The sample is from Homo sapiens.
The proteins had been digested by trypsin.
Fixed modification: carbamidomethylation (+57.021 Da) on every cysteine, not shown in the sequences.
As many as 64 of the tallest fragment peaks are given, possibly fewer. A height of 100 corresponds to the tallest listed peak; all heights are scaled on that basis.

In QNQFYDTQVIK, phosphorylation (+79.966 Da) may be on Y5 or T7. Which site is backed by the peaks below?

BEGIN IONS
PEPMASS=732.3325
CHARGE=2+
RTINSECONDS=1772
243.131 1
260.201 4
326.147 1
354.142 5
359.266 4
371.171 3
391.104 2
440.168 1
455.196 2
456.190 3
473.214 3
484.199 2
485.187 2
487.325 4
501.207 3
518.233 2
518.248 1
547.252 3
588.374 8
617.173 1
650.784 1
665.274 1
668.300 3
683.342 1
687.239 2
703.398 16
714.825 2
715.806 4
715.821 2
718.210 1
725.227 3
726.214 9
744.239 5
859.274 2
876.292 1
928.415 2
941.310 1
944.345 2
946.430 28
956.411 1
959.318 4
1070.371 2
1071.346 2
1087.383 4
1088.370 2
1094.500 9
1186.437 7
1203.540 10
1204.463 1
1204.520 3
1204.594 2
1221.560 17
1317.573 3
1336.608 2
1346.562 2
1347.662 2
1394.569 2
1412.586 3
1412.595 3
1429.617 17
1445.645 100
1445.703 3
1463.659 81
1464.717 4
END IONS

The peptide is QNQFY[Phospho]DTQVIK; the site is Y5. Take y5+ at 588.374, y6+ at 703.398 and b6+ at 876.292: this evidence fits Y5 and not T7.

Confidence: high, 99%
Matched peaks:
260.201  y2+
354.142  b3-NH3+
359.266  y3+
371.171  b3+
487.325  y4+
501.207  b4-NH3+
518.233  b4+
547.252  y8++
588.374  y5+
668.300  y10++
683.342  precursor-H3PO4++
703.398  y6+
744.239  b5-NH3+
859.274  b6-NH3+
876.292  b6+
928.415  y7-H2O+
946.430  y7+
959.318  b7-H2O+
1087.383  b8-H2O+
1088.370  b8-NH3+
1186.437  b9-H2O+
1203.540  y9-H2O+
1204.463  b9+
1204.520  y9-NH3+
1221.560  y9+
1317.573  b10+
1463.659  precursor+